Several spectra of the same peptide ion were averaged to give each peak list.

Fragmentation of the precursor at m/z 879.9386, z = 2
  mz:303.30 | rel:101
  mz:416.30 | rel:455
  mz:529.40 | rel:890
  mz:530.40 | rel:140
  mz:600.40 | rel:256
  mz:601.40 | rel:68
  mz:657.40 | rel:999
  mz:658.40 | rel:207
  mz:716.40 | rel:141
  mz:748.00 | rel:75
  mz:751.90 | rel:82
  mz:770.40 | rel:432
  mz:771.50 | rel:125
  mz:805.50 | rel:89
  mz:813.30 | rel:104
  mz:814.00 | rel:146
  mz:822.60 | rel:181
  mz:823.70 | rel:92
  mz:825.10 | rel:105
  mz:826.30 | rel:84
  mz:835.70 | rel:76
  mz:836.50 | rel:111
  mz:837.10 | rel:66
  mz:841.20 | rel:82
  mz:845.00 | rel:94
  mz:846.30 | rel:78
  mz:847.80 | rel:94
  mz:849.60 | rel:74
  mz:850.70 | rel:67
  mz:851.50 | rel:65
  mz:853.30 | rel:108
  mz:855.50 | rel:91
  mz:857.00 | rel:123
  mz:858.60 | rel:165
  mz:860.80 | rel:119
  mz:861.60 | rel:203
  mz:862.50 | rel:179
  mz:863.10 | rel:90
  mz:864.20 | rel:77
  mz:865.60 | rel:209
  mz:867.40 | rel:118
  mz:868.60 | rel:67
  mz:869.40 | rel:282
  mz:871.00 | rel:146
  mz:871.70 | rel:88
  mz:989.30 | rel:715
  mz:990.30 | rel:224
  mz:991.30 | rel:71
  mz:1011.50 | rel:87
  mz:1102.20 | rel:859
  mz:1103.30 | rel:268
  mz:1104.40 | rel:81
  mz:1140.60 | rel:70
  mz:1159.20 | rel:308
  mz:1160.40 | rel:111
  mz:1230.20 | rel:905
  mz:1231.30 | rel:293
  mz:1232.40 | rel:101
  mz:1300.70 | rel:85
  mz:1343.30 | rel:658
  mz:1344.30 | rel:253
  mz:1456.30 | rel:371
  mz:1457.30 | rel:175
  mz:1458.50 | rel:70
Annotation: 303.30 [y2 +QR]; 416.30 [y3 +L]; 529.40 [y4 +L]; 600.40 [y5 +A]; 657.40 [y6 +G]; 770.40 [y7 +L]; 1011.50 [y9 +QI]; 1140.60 [y10 +E]; 1300.70 [y11 +C[Carbamidomethyl]]; 716.40 [y12^2+ +M]; 751.90 [y13^2+ +A]; 748.00 [b6]; 989.30 [b8 +QI]; 1102.20 [b9 +L]; 1159.20 [b10 +G]; 1230.20 [b11 +A]; 1343.30 [b12 +L]; 871.00 [prec-H2O^2+]; 530.40 [y4 13C]; 601.40 [y5 13C]; 658.40 [y6 13C]; 771.50 [y7 13C]; 990.30 [b8 13C]; 1103.30 [b9 13C]; 1231.30 [b11 13C]; 1344.30 [b12 13C]
Suggested sequence: C[Pyro-carbamidomethyl]LAMC[Carbamidomethyl]EQILGALLQR [near certain]
Modifications: cyclised carbamidomethylation on C1 and carbamidomethylation on C5 | Monoisotopic mass: 1757.8627 Da | Bond coverage: 11 of 14 | From protein: N-acylglucosamine 2-epimerase (Renbp, P51607) | Position in protein: 386-400 | Taxon: Rattus norvegicus | Order not shown by the fragments: C1-L2, Q7-I8, Q14-R15

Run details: The sample was sourced from Rattus norvegicus. Fragmentation was done with CID. The fragment scans are low resolution (about ±0.5 m/z).